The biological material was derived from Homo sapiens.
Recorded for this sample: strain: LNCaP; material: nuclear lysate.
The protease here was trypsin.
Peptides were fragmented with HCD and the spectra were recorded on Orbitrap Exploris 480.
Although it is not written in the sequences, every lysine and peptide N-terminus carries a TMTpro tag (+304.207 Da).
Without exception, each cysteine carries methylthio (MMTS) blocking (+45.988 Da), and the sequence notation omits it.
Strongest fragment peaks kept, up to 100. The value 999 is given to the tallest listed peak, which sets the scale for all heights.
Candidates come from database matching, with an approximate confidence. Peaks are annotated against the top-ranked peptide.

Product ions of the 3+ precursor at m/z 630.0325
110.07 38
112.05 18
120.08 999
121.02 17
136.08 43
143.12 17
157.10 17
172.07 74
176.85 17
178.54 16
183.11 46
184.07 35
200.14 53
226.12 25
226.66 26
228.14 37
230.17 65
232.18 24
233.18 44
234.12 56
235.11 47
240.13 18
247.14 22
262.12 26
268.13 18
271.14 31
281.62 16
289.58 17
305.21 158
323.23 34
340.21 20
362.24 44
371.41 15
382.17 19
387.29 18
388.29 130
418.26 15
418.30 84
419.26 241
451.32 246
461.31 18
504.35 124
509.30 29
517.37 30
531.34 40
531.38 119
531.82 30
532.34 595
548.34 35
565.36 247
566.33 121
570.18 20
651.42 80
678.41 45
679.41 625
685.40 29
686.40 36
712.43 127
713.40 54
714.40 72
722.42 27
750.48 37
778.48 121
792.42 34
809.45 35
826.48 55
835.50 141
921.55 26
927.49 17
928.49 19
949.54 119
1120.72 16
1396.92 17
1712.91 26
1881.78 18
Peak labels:
immonium F	120.08
internal VG	157.10
internal GN	172.07
internal NL-CO	200.14
internal NL	228.14
internal NF-CO	234.12
internal FV	247.14
internal NF	262.12
internal VGN	271.14
tag ion	305.21
b1	419.26
y1	451.32
a2	504.35
b2	532.34
y2-NH3	548.34
y2	565.36
a3	651.42
b3	679.41
y3	712.43
a4	750.48
b4	778.48
y4-NH3	809.45
y4	826.48
b5	835.50
a6	921.55
b6	949.54
Candidate sequences:
1) NLFVGNLNFNK	very strong, 99%
Modifications: only the fixed ones | Chemical formula: C75[13C]14H140N18[15N]4O22 | Calculated monoisotopic mass: 1887.0864 Da | Precursor error: -5.7 ppm | Intensity explained: 71% | Bonds covered: 10 of 10 | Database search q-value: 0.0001 | Protein: Nucleolin (NCL, P19338) | Position in protein: 308-318 | Neutral mass: 1887.076 Da